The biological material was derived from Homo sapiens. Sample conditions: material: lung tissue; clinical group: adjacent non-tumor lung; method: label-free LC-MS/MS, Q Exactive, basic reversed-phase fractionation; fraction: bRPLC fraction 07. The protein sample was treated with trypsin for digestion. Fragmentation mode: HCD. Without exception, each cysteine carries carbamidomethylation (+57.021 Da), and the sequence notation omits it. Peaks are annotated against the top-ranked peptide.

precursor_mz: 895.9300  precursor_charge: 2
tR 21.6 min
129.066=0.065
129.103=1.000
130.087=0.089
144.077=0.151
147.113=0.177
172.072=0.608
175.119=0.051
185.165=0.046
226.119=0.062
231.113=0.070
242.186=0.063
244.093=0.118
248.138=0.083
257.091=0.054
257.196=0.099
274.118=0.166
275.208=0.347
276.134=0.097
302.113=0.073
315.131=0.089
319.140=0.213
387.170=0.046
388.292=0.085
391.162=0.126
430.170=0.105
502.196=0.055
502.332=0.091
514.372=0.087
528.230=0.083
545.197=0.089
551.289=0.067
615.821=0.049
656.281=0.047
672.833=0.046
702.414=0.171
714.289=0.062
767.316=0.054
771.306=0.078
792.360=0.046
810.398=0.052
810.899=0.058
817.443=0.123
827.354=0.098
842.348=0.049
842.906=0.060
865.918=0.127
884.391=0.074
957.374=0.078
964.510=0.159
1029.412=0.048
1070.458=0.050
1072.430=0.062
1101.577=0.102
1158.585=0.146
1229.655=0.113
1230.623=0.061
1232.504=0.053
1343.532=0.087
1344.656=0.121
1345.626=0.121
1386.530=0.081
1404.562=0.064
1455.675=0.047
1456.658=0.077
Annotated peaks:
147.113  y1
275.208  y2
388.292  y3
502.332  y4
702.414  y6
817.443  y7
964.510  y8
1101.577  y9
551.289  y9^2+
1158.585  y10
1344.656  y12
672.833  y12^2+
810.398  y14^2+
172.072  b1
319.140  b2
129.103  y1-H2O
130.087  y1-NH3
257.196  y2-H2O
1455.675  y13-NH3
302.113  b2-NH3
430.170  b3-NH3
545.197  b4-NH3
1386.530  b12-NH3
144.077  a1
129.066  int AG
242.186  int IK
244.093  int QD
248.138  int FQ-CO
276.134  int FQ
315.131  int QDA
391.162  int FQD
810.899  y14^2+ isotope
Matches:
* [+43.0058]-QFQDAGHFDAENIKK - firm
PTMs: carbamylation on the N-terminus
Precursor error: +4.0 ppm
Matched intensity: 68%
Bond coverage: 12 of 14
Source protein: Spectrin alpha chain, non-erythrocytic 1 (SPTAN1, Q13813)
Residues whose order the peaks leave open: D4-A5, A10-E11